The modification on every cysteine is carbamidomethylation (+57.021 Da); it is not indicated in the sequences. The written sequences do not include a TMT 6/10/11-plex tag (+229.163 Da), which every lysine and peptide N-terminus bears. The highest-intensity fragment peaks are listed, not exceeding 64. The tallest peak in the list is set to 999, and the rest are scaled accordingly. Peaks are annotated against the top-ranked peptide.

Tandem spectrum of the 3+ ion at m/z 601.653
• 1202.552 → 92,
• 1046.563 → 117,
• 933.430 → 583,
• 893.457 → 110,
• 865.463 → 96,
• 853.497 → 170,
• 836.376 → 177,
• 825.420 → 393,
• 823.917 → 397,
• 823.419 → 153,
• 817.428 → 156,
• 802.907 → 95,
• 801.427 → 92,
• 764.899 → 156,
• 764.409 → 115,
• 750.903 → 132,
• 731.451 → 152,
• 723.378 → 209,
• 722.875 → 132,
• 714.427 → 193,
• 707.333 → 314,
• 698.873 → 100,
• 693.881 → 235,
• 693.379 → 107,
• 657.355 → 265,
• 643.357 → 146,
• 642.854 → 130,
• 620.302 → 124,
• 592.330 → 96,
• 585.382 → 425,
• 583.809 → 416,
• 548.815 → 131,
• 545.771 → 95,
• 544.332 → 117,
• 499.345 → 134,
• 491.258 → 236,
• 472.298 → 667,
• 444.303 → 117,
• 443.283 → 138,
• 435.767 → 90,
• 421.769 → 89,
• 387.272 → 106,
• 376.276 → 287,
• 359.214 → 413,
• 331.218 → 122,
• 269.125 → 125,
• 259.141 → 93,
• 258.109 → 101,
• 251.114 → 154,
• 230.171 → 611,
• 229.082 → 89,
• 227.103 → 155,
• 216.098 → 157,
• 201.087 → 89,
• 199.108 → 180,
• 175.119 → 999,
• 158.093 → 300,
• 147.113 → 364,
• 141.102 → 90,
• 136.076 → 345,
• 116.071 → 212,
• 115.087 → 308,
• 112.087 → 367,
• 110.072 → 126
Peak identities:
175.119  y1+
491.258  y4+
620.302  y5+
707.333  y6+
836.376  y7+
933.430  y8+
722.875  y12++
359.214  b1+
472.298  b2+
585.382  b3+
714.427  b4+
435.767  b5++
548.815  b7++
592.330  b8++
158.093  y1-NH3+
259.141  y2-NH3+
853.497  b5-NH3+
331.218  a1+
444.303  a2+
199.108  int(PE-CO)
216.098  int(TN)
227.103  int(PE)
112.087  immonium R-NH3
230.171  whole tag
723.378  y12++ iso1
Rank 1: ELIERPESETNTR - almost certain
PTMs: only the fixed ones | Elemental formula: C72[13C]4H128N21[15N]O28 | Intensity explained: 52% | Cleavages seen: 10 of 12 | Species: Drosophila melanogaster | Measured neutral mass: 1801.937 Da | Residues the ladder does not order: T10-T12

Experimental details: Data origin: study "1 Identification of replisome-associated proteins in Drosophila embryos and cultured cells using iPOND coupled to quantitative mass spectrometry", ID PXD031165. Organism(s): Drosophila melanogaster. EdU pulse (about 10 min) or thymidine chase (30 min), formaldehyde fixation, click biotinylation, streptavidin capture; trypsin digestion, TMT10plex labelling, MudPIT LC-MS/MS on Exploris 480 (embryos) or Q Exactive HF (S2 cells), Proteome Discoverer search results. Conditions of this sample: extract: iPOND streptavidin pull-down of EdU-labelled nascent chromatin; multiplexed conditions: EdU pulse and thymidine chase replicates. Protease for the digest: trypsin. Ions fragmented via HCD.